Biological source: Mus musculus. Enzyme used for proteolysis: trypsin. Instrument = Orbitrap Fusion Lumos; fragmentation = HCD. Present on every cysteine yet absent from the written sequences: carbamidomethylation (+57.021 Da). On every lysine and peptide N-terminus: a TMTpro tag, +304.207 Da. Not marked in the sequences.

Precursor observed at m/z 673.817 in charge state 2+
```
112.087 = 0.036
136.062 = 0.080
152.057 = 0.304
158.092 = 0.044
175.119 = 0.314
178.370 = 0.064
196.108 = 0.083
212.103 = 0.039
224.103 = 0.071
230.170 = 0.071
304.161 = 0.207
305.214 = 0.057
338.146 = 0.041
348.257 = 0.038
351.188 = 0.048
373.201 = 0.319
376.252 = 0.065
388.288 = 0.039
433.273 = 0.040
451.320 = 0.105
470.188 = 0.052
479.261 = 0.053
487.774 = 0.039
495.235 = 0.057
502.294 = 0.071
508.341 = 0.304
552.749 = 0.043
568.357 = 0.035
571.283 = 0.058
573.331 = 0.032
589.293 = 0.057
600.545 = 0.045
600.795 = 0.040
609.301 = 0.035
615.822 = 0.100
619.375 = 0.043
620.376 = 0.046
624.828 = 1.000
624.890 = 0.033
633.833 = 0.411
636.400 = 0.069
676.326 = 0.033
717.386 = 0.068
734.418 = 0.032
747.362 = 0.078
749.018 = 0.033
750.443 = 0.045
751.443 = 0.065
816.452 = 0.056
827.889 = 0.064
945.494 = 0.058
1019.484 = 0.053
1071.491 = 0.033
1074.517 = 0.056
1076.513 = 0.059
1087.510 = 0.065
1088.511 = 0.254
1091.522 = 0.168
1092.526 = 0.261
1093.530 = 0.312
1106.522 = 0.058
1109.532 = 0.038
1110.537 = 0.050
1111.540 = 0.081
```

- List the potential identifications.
  #1 AGS[+79.9663]ASGVEER | 99%

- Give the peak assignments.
  - y1, 175.119
- y2, 304.161
- y5, 589.293
- y6, 676.326
- y7, 747.362
- b1, 376.252
- b2, 433.273
- y1-17, 158.092
- y5-18, 571.283
- b3-98, 502.294
- b4-98, 573.331
- b6-98, 717.386
- b7-98, 816.452
- b8-98, 945.494
- a1, 348.257
- p-98^2, 624.828
- imm. R-17, 112.087
- whole tag, 305.214

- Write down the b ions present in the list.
  b1 and b2.